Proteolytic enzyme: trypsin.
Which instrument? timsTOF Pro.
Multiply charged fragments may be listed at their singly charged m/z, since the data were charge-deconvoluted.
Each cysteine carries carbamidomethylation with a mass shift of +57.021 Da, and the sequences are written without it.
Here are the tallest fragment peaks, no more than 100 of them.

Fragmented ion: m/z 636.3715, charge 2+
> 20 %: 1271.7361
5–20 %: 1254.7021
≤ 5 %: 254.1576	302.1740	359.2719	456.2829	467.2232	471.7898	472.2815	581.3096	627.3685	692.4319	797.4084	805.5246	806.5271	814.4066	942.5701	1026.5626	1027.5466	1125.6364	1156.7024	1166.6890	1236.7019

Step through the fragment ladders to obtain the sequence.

A neutral mass of 1270.728 Da follows from the precursor at m/z 636.3715 with charge 2+.

y series from the C-terminal end, starting value H2O + H+ (19.018):
y ion 359.2719: +340.2541 = an unresolved gap
y ion 692.4319: +333.1600 = possibly F + W (order not shown)
y ion 805.5246: +113.0927 = L/I
y ion 942.5701: +137.0455 = H
y ion 1156.7024: +214.1323 = possibly L/I + T (order not shown)
What remains between the final y ion and the whole peptide (MH+)? 115.03 = D

b fragments, read from the N-terminus, starting with one proton (1.007):
b ion 467.2232: +466.2159 = an unresolved gap
b ion 814.4066: +347.1834 = an unresolved gap
b ion 1026.5626: +212.1560 = possibly L/I + V (order not shown)
b ion 1125.6364: +99.0738 = V
Going from the last b ion to the whole peptide (MH+ minus water): 128.09 = K

b 814.4066 plus y 692.4319 differs from the neutral mass plus two protons by 234.10 = possibly A + Y, or F + S, or H + P (order not shown)
b 814.4066 plus y 359.2719 differs from the neutral mass plus two protons by 99.06 = V
b 1026.5626 plus y 359.2719 differs from the neutral mass plus two protons by 113.09 = L/I

These singly charged ions give only part of the sequence: D[214.1323 Da]HL[234.10 Da]VLVK. Any L could be I.

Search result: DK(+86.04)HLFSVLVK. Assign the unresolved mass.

The gap of 214.1323 is K(+86.04), calculated 214.132.
The gap of 234.10 is FS, calculated 234.100.
Whole peptide: calculated 1270.729 Da, measured 1270.728.

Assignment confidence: high, 90%
Peaks accounted for:
a2 302.1740
y3 359.2719
b3 467.2232
y8++ 471.7898
p-H2O++ 627.3685
y6 692.4319
y7 805.5246
b6 814.4066
y8 942.5701
b8 1026.5626
b9 1125.6364
y9 1156.7024
p 1271.7361